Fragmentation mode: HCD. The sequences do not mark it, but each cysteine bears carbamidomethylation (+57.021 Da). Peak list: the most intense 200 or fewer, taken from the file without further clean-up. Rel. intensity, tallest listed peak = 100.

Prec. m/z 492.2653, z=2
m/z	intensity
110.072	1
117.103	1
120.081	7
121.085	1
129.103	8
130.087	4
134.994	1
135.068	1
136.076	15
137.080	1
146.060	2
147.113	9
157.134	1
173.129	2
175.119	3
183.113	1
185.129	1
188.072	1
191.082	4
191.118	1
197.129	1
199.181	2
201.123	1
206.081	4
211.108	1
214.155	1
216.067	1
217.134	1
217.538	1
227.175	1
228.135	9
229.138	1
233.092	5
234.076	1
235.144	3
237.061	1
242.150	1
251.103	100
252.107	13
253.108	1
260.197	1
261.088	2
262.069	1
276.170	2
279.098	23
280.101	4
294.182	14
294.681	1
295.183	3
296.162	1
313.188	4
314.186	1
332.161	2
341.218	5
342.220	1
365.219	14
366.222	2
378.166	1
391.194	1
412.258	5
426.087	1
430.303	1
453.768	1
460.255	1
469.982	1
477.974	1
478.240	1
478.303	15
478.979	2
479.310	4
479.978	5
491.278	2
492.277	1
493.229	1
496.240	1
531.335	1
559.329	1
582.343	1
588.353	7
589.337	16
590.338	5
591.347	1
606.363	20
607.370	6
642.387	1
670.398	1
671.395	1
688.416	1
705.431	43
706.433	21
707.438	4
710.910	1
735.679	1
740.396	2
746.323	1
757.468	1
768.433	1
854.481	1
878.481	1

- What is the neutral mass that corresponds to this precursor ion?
  982.516 Da [(m/z − 1.00728) × 2].

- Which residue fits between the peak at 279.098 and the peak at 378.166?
  Gap 99.068: valine (V), residue mass 99.068.

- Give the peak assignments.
  y1 +K 147.113
y2 +F 294.182
y3 +A 365.219
y4 +L 478.303
y5 +Q 606.363
y6 +V 705.431
b2 +DY 279.098
b3 +V 378.166
y1-H2O 129.103
y1-NH3 130.087
y2-H2O 276.170
y5-NH3 589.337
b2-H2O 261.088
a2 251.103
internal-LA-CO 157.134
internal-LA 185.129
internal-QL-CO 214.155
internal-VQ 228.135
internal-QL 242.150
internal-QLA 313.188
internal-VQL 341.218
internal-VQLA 412.258
internal-QLAF 460.255
Imm-F 120.081
Imm-Y 136.076
Imm-F 13C 121.085
Imm-Y 13C 137.080
internal-VQ 13C 229.138
a2 13C 252.107
a2 13C2 253.108
b2 13C 280.101
y2 13C 295.183
internal-VQL 13C 342.220
y3 13C 366.222
y4 13C 479.310
y5-NH3 13C 590.338
y5-NH3 13C2 591.347
y5 13C 607.370
y6 13C 706.433
y6 13C2 707.438

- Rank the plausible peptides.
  {"DYVQLAFK": "99%"}